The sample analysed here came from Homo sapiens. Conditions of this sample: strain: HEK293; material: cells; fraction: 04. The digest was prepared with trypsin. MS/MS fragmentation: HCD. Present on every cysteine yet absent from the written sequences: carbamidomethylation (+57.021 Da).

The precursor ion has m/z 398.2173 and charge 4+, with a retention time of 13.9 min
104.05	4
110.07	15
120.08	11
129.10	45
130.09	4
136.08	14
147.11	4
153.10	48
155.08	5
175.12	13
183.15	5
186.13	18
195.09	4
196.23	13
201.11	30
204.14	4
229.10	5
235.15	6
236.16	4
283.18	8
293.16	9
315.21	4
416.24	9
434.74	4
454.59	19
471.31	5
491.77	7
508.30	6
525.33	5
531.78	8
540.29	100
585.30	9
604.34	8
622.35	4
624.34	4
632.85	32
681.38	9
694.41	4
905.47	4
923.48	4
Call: PMPGKPNTQNPPRR - confident
PTMs: none
Molecular formula: C67H112N24O19S
Theoretical neutral mass: 1588.8256 Da
Precursor error: +9.1 ppm
Bonds covered: 8 of 13
Protein match: Transport and Golgi organization protein 1 homolog (MIA3, Q5JRA6)
Residues: 1645-1658
Measured neutral mass: 1588.840 Da
Stretches of unproven order: P1-M2, T8-N10, P11-R13
Peaks accounted for: y9(2+) 540.29, y11(2+) 632.85, a2 201.11, y12(3+) 454.59, internal-GK 186.13, y1 175.12, y12(2+) 681.38, y9-NH3(2+) 531.78, y10(2+) 604.34, internal-PGK 283.18, y8(2+) 491.77, y4-NH3 508.30, internal-PG 155.08, b2 229.10, y4 525.33, y11-NH3(2+) 624.34, y5-NH3 622.35, imm. M 104.05, y7(2+) 434.74